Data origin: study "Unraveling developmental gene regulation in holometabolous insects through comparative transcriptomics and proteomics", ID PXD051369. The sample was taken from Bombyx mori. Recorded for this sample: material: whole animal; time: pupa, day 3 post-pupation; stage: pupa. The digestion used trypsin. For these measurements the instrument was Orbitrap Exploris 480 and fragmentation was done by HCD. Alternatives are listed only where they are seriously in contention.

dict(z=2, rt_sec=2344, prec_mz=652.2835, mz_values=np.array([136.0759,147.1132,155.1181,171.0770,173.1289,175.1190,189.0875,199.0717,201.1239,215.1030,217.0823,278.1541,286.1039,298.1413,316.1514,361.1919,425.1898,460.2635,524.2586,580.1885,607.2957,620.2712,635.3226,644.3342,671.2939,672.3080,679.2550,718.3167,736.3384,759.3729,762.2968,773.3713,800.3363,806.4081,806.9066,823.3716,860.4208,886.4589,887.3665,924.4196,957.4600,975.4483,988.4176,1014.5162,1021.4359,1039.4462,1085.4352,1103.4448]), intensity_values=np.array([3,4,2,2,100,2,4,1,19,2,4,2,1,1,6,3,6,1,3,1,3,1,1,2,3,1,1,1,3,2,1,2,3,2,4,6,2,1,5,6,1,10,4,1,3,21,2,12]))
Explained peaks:
147.11 y1
278.15 y2
425.19 y3
524.26 y4
671.29 y5
800.34 y6
887.37 y7
988.42 y8
1103.44 y9
201.12 b2
316.15 b3
361.19 y3-CH4SO
460.26 y4-CH4SO
607.30 y5-CH4SO
736.34 y6-CH4SO
823.37 y7-CH4SO
924.42 y8-CH4SO
1039.45 y9-CH4SO
1085.44 y9-H2O
298.14 b3-H2O
762.30 b7-H2O
173.13 a2
171.08 int TS-H2O
189.09 int TS
199.07 int DT-H2O
215.10 int VD
217.08 int DT
Match: TVDTSEM(ox)VM(ox)MK (fairly high, 95%) or TVDTSEM(ox)VMM(ox)K (very low, 5%)
Chemical formula: C51H90N12O21S3
Monoisotopic mass: 1302.5506 Da
Bond coverage: 9 of 10
Neutral mass: 1302.552 Da
Order not fixed by the main ion series: T1-V2